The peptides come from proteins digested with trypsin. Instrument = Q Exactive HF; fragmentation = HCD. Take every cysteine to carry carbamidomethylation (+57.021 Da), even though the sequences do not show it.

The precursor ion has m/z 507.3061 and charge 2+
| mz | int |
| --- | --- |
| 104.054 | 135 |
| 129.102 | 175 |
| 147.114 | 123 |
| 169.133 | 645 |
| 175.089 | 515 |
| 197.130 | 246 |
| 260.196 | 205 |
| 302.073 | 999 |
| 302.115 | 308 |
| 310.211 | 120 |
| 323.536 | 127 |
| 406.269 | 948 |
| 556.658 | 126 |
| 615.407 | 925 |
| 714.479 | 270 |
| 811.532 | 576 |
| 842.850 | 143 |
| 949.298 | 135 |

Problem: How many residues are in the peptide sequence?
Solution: Residues: 9.

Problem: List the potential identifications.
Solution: MAPVILELK, probability 0.99

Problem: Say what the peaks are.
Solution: y1+ at 147.114 | y2+ at 260.196 | y5+ at 615.407 | y6+ at 714.479 | y7+ at 811.532 | y7++ at 406.269 | y1-H2O+ at 129.102 | a2+ at 175.089 | int(PV-CO) at 169.133 | int(PV) at 197.130 | int(PVI) at 310.211 | M immonium at 104.054